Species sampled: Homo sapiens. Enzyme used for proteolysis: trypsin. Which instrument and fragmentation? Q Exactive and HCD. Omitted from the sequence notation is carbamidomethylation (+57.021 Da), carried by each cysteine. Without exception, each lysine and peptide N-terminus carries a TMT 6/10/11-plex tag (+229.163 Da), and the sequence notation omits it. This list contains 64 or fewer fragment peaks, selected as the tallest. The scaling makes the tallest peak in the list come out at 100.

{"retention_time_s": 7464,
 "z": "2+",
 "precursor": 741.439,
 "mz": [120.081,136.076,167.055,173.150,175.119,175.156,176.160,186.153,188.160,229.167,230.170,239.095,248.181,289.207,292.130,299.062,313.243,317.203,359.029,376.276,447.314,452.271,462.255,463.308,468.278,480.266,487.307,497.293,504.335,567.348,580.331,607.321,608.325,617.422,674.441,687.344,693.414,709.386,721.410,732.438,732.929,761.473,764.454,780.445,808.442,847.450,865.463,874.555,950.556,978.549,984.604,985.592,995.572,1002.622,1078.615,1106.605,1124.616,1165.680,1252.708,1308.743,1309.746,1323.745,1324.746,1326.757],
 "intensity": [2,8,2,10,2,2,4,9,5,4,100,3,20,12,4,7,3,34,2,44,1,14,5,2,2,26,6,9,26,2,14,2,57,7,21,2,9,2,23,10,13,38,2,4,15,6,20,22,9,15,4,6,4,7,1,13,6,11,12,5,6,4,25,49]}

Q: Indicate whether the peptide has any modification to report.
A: No, there is none to report.

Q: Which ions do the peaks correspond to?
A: 376.276 y1 +K | 504.335 y2 +Q | 617.422 y3 +L | 674.441 y4 +G | 761.473 y5 +S | 874.555 y6 +L | 1002.622 y7 +Q | 1165.680 y8 +Y | 317.203 b1 +S | 480.266 b2 +Y | 608.325 b3 +Q | 721.410 b4 +L | 808.442 b5 +S | 865.463 b6 +G | 978.549 b7 +L | 1106.605 b8 +Q | 487.307 y2-NH3 | 984.604 y7-H2O | 985.592 y7-NH3 | 462.255 b2-H2O | 847.450 b6-H2O | 289.207 a1 | 452.271 a2 | 580.331 a3 | 693.414 a4 | 780.445 a5 | 950.556 a7 | 1078.615 a8 | 732.438 parent-H2O^2 | 732.929 parent-NH3^2 | 292.130 int. YQ | 136.076 imm Y | 230.170 cleaved tag

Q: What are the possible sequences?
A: {"SYQLSGLQK": "secure"}